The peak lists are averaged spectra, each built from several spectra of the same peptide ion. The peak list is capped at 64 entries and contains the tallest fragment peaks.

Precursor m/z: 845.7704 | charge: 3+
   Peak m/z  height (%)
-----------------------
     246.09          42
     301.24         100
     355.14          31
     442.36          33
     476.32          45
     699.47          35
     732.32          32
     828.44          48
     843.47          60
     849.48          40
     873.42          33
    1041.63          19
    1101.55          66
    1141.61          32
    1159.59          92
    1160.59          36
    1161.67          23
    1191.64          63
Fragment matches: 301.24 y3, 699.47 b7-H2O, 843.47 y8, 1101.55 y11, 1191.64 b12
Candidates:
#1 KLAPSL[Label:13C(6)]TLGC[Carbamidomethyl]GSWGGNSISENVGPK, tentative

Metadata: The sample was taken from Escherichia coli. Fragmentation by HCD. Expect fragment mass errors of up to 0.5 m/z.